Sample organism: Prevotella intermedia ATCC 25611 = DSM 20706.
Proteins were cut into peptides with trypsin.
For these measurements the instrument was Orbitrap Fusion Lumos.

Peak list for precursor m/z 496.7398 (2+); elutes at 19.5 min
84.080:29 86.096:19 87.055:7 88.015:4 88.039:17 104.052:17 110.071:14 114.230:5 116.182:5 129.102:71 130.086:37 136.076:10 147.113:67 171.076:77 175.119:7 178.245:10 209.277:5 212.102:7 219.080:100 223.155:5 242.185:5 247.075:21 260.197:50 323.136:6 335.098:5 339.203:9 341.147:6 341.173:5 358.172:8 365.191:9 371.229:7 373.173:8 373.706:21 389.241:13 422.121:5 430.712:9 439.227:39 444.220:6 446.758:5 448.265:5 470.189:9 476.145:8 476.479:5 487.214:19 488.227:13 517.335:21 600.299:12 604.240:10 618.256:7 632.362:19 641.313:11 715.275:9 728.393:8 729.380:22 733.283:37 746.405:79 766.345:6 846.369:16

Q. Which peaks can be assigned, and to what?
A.
- 147.11: y_1 +K
- 260.20: y_2 +I
- 389.24: y_3 +E
- 517.34: y_4 +K
- 632.36: y_5 +D
- 746.41: y_6 +N
- 373.71: y_6(2+)
- 439.23: y_7(2+) +M
- 247.08: b_2 +DM
- 476.15: b_4 +ND
- 604.24: b_5 +K
- 733.28: b_6 +E
- 846.37: b_7 +I
- 129.10: y_1-H2O
- 130.09: y_1-NH3
- 242.19: y_2-H2O
- 371.23: y_3-H2O
- 728.39: y_6-H2O
- 729.38: y_6-NH3
- 365.19: y_6-NH3(2+)
- 430.71: y_7-NH3(2+)
- 715.28: b_6-H2O
- 88.04: a_1
- 219.08: a_2
- 488.23: parent-NH3(2+)
- 358.17: int(NDK)
- 373.17: int(DKE)
- 487.21: int(NDKE)
- 84.08: imm(K-NH3)
- 86.10: imm(L/I)
- 87.06: imm(N)
- 104.05: imm(M)

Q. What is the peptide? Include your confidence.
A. DMNDKEIK
Confidence: secure
Other candidates: -

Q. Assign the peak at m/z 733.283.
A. What appears at m/z 733.283 is b_6, namely the first 6 residues (DMNDKE), charge 1+.

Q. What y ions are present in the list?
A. y1, y2, y3, y4, y5, y6 and y7.

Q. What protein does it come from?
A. Thioredoxin (CTM62_03315, A0A2D3L5P3), residues 153 to 160; it is shared, with other genes numbering 12.

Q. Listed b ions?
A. b2, b4, b5, b6 and b7.